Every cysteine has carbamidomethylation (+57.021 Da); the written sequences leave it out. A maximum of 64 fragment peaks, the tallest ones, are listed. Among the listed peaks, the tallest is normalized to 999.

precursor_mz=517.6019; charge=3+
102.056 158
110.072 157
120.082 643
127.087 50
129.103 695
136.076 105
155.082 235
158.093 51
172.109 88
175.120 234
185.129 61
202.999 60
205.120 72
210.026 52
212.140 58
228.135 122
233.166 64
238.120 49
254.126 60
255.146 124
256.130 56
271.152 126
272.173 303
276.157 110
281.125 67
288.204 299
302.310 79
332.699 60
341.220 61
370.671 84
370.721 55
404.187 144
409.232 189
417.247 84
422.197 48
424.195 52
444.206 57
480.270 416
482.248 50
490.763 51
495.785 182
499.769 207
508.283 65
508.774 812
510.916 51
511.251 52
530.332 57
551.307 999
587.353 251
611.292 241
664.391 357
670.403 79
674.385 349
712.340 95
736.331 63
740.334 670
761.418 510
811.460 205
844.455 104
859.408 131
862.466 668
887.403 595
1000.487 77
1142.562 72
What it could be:
  NRPNEEFLAAHPR (confident)
PTMs: none
Calculated mass: 1549.7750 Da
Precursor error: +5.7 ppm
Protein match: Tubulin-specific chaperone E (TBCE, Q32KS0)
Residues: 406-418
Organism: Bos taurus
Order not shown by the fragments: N1-R2, P3-N4
Peak identities:
| m/z | ion |
|---|---|
| 175.120 | y(1) +R |
| 272.173 | y(2) +P |
| 409.232 | y(3) +H |
| 205.120 | y(3)++ |
| 480.270 | y(4) +A |
| 551.307 | y(5) +A |
| 276.157 | y(5)++ |
| 664.391 | y(6) +L |
| 332.699 | y(6)++ |
| 811.460 | y(7) +F |
| 271.152 | b(2) +NR |
| 482.248 | b(4) +PN |
| 611.292 | b(5) +E |
| 740.334 | b(6) +E |
| 370.671 | b(6)++ |
| 887.403 | b(7) +F |
| 444.206 | b(7)++ |
| 1000.487 | b(8) +L |
| 1142.562 | b(10) +AA |
| 158.093 | y(1)-NH3 |
| 255.146 | y(2)-NH3 |
| 254.126 | b(2)-NH3 |
| 712.340 | a(6) |
| 859.408 | a(7) |
| 185.129 | int. LA |
| 102.056 | imm E |
| 110.072 | imm H |
| 120.082 | imm F |

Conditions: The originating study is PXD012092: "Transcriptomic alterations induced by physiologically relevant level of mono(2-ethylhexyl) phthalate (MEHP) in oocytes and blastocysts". The sample comes from Bos taurus. Sample conditions: material: in vitro matured oocytes (pool of 200). Enzyme: trypsin. Which instrument? Q Exactive.